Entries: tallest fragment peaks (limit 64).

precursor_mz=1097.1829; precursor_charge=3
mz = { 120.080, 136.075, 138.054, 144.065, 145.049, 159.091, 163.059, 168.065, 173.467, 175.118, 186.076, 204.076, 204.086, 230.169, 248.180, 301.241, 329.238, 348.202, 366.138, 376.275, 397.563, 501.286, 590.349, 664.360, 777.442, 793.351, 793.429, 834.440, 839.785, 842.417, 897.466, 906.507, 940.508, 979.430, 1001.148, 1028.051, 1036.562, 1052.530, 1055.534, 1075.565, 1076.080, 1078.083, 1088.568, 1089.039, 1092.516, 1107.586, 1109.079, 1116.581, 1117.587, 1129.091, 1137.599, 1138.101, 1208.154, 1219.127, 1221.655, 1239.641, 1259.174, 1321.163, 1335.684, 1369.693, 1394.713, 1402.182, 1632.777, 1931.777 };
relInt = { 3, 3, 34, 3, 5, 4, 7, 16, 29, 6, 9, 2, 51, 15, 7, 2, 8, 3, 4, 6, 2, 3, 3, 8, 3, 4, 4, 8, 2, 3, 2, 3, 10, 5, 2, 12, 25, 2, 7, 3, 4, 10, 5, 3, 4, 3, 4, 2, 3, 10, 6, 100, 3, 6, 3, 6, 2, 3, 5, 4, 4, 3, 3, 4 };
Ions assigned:
y1 +R: 175.118
y6: 664.360
y7 +I: 777.442
y8 +Y: 940.508
y9 +D: 1055.534
y12 +SNL: 1369.693
b1 +(tmt)-V: 329.238
b3 +FN: 590.349
a1: 301.241
HexNAc fragment: 138.054
HexNAc fragment: 144.065
HexNAc-2H2O: 168.065
HexNAc-H2O: 186.076
HexNAc: 204.086
HexHexNAc: 366.138
Y0++: 1036.562
Y1++: 1138.101
Y2++: 1239.641
immonium F: 120.080
immonium Y: 136.075
cleaved tag: 230.169
Candidate: (tmt)-VFN(HexNAc2Hex5)ISNLDYITSSTLR via the M+1 peak (0.90)
Elemental formula: C136[13C]4H227N24[15N]O64 | Matched intensity: 61% | Source protein: Putative cell wall protein (CTHT_0063570, G0SEF6) | Species: Chaetomium thermophilum | Stretches of unproven order: F2-N3, S5-L7, T11-L15

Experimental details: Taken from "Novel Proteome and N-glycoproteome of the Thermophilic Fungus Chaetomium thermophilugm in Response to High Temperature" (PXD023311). The sample material stems from Thermochaetoides thermophila. Proteolysis: trypsin. The peptide ions were fragmented by HCD; the mass spectrometer was Q Exactive Plus.